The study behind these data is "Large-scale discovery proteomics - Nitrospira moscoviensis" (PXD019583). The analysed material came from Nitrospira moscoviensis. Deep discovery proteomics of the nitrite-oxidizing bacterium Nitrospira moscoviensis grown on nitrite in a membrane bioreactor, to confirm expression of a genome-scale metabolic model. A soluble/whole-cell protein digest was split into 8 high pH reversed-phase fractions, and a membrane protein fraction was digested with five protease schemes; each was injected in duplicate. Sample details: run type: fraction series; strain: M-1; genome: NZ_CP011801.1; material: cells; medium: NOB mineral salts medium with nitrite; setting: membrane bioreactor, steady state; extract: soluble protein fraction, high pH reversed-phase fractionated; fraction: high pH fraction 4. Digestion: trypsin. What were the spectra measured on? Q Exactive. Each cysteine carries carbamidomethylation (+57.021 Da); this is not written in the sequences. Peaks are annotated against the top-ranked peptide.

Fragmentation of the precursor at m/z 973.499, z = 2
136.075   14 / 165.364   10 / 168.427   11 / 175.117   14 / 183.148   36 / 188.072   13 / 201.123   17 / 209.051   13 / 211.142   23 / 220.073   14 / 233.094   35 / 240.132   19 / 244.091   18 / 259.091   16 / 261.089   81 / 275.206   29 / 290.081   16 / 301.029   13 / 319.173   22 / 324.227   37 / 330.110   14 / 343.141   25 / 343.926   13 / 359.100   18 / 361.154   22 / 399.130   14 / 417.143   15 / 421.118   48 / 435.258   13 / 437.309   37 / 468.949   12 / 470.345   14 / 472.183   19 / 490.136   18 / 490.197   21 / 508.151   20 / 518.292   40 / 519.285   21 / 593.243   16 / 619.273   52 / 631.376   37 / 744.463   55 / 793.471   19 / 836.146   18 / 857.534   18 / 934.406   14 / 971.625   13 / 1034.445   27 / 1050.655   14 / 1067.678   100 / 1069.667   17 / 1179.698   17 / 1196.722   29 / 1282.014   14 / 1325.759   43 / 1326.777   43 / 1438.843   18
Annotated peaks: int PL-CO = 183.148, int SL = 201.123, int PL = 211.142, a2 = 233.094, int NE = 244.091, int EE = 259.091, b2 = 261.089, y2 = 275.206, int EC = 290.081, int PLI = 324.227, int CSL-H2O = 343.141, int CSL = 361.154, b3 = 421.118, int PLIL = 437.309, b4-H2O = 490.136, int ECSL = 490.197, b4 = 508.151, y4 = 518.292, y5 = 631.376, y6 = 744.463, y7 = 857.534, y9-NH3 = 1050.655, y9 = 1067.678, y10-NH3 = 1179.698, y10 = 1196.722, y11 = 1325.759, y12 = 1438.843
Proposed peptides:
  MECSLEEPLILINEKK - 99%
PTMs: only the fixed ones | Molecular formula: C84H144N20O28S2 | Calculated mass: 1944.9900 Da | Share of listed intensity explained: 62% | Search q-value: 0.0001 | Species: Nitrospira moscoviensis | Residues whose order the peaks leave open: M1-E2, P8-L9, N13-E14